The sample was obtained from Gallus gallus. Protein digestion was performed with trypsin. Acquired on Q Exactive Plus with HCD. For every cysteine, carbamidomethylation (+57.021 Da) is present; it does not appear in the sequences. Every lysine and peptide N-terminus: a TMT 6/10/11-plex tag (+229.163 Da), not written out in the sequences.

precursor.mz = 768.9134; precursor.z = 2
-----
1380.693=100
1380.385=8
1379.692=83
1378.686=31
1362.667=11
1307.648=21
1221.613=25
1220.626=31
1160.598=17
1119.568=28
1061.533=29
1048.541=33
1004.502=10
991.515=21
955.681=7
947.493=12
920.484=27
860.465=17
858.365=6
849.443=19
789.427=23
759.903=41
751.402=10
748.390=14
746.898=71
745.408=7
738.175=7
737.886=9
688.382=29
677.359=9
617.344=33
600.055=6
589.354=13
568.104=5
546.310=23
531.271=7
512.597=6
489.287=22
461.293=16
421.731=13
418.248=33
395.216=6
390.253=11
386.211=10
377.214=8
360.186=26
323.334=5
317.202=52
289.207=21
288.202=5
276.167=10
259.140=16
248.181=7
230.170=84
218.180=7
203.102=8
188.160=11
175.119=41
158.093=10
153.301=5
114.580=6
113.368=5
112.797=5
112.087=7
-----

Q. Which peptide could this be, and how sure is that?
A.
1. STAGAATASGGVTTR (0.99)

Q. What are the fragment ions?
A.
* 112.087 = imm R-NH3
* 158.093 = y1-NH3+
* 175.119 = y1+
* 203.102 = int TT
* 230.170 = intact tag
* 259.140 = y2-NH3+
* 276.167 = y2+
* 289.207 = a1+
* 317.202 = b1+
* 360.186 = y3-NH3+
* 377.214 = y3+
* 390.253 = a2+
* 418.248 = b2+
* 461.293 = a3+
* 489.287 = b3+
* 546.310 = b4+
* 589.354 = a5+
* 617.344 = b5+
* 677.359 = y7+
* 688.382 = b6+
* 748.390 = y8+
* 759.903 = precursor-H2O++
* 789.427 = b7+
* 849.443 = y9+
* 860.465 = b8+
* 920.484 = y10+
* 947.493 = b9+
* 991.515 = y11+
* 1004.502 = b10+
* 1048.541 = y12+
* 1061.533 = b11+
* 1119.568 = y13+
* 1160.598 = b12+
* 1220.626 = y14+

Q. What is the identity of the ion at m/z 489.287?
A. That peak, m/z 489.287, is b3+: the first 3 residues (STA), charge 1+.

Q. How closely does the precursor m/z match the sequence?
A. Theoretical m/z = 768.9126, thus error = +1.0 ppm.

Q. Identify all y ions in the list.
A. y1, y2, y3, y7, y8, y9, y10, y11, y12, y13 and y14.